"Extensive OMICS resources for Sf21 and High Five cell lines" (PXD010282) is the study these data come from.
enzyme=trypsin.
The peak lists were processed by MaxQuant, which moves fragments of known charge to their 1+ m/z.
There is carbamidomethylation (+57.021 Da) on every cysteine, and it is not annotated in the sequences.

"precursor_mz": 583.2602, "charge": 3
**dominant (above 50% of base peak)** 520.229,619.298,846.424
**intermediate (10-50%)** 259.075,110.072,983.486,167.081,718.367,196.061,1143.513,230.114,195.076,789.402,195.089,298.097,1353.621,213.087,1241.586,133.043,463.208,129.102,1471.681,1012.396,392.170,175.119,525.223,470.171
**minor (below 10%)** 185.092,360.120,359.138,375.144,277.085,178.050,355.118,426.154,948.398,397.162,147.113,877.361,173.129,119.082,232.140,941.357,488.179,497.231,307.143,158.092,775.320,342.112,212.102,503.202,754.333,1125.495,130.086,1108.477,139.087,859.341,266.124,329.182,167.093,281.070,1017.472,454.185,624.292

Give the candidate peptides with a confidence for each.
EM(ox)TQVCHGAVVGACGR
Conf.: 99%

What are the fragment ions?
m/z 110.07: immonium H
m/z 133.04: immonium C(cam)
m/z 158.09: y1-NH3
m/z 167.09: int(HG-CO)
m/z 175.12: y1
m/z 195.09: int(HG)
m/z 212.10: int(TQ-H2O)
m/z 213.09: b2-CH4SO
m/z 230.11: int(TQ)
m/z 232.14: y2
m/z 259.08: b2-H2O
m/z 266.12: int(HGA)
m/z 277.09: b2
m/z 298.10: int(CH)
m/z 329.18: int(TQV)
m/z 355.12: int(CHG)
m/z 360.12: b3-H2O
m/z 375.14: y3-NH3
m/z 392.17: y3
m/z 426.15: int(CHGA)
m/z 454.19: int(VCHG)
m/z 463.21: y4
m/z 488.18: b4-H2O
m/z 503.20: y5-NH3
m/z 520.23: y5
m/z 525.22: int(QVCH)
m/z 619.30: y6
m/z 718.37: y7
m/z 789.40: y8
m/z 846.42: y9
m/z 941.36: b8-H2O
m/z 983.49: y10
m/z 1012.40: b9-H2O
m/z 1143.51: y11
m/z 1353.62: y13-NH3
m/z 1471.68: y14

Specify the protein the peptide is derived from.
E3 ubiquitin-protein ligase listerin (LOC126912747, A0A9R0EBW1, Spodoptera frugiperda), residues 124 to 139; the same sequence is also encoded elsewhere (other genes: 1).

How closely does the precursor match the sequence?
m/z (calc) = 583.2606; error = -0.7 ppm.